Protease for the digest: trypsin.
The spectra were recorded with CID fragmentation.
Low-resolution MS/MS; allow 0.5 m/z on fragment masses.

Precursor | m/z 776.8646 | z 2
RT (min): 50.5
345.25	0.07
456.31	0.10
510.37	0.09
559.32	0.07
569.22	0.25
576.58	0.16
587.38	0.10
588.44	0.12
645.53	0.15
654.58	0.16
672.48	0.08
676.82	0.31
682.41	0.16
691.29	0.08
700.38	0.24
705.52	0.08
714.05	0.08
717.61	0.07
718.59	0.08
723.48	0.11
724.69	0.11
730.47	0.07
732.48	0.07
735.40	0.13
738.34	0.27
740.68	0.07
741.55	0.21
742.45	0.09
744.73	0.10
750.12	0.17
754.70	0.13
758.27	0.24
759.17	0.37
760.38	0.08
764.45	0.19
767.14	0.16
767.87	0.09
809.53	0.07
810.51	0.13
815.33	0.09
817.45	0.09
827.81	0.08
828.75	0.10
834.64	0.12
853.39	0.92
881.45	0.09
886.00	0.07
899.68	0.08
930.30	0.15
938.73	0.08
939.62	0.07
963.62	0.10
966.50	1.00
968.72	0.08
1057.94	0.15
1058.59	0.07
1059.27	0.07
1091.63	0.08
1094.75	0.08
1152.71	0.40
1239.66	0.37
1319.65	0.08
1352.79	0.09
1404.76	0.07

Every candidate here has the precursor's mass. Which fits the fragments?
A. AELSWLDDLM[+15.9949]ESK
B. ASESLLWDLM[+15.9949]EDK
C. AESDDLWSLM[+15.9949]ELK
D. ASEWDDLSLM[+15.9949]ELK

Pick A, AELSWLDDLM[+15.9949]ESK. The number of matched b and y ions is 15 for A, 1 for B, 4 for C and 2 for D.

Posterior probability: 99%
Fragment annotation: [(510.37, "y4"), (738.34, "y6"), (853.39, "y7"), (966.50, "y8"), (1152.71, "y9"), (1239.66, "y10"), (1352.79, "y11"), (676.82, "y11²⁺"), (741.55, "y12²⁺"), (587.38, "b5"), (700.38, "b6"), (815.33, "b7"), (930.30, "b8"), (1319.65, "b11"), (345.25, "y3-H2O"), (732.48, "y12-H2O²⁺"), (569.22, "b5-H2O"), (682.41, "b6-H2O"), (559.32, "a5"), (767.87, "prec-H2O²⁺")]